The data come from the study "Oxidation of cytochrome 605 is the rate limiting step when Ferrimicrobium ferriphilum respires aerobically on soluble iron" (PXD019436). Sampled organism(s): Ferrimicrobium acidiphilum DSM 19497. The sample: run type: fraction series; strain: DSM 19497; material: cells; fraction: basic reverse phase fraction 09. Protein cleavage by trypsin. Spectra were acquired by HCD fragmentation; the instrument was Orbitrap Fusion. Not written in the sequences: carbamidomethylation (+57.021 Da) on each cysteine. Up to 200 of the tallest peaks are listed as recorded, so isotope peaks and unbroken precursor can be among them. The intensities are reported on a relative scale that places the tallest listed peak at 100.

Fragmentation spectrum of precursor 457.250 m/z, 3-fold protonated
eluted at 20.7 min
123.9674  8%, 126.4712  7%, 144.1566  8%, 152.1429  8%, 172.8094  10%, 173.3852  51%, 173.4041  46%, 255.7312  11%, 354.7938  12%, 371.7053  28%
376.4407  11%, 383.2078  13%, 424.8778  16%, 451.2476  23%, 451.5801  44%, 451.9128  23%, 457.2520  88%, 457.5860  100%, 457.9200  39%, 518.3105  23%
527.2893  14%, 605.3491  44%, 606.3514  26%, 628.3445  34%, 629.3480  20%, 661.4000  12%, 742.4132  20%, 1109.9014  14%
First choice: RGEAITHSIVMR (prob. 90%)
Modified residues: none
Molecular formula: C57H100N20O17S
Calculated mass: 1368.7296 Da
Bond coverage: 4 of 11
From protein: Fructose-1,6-bisphosphatase (glpX, A0A0D8FX58)
Location: 292-303
Observed mass: 1368.728 Da
Annotated peaks:
371.7053	y6^2+
383.2078	b7^2+
451.2476	precursor-H2O^3+
451.5801	precursor-NH3^3+
451.9128	precursor-NH3^3+ 13C
457.2520	precursor^3+
457.5860	precursor^3+ 13C
457.9200	precursor^3+ 13C2
518.3105	y4
527.2893	b5
605.3491	y5
606.3514	y5 13C
628.3445	b6
629.3480	b6 13C
742.4132	y6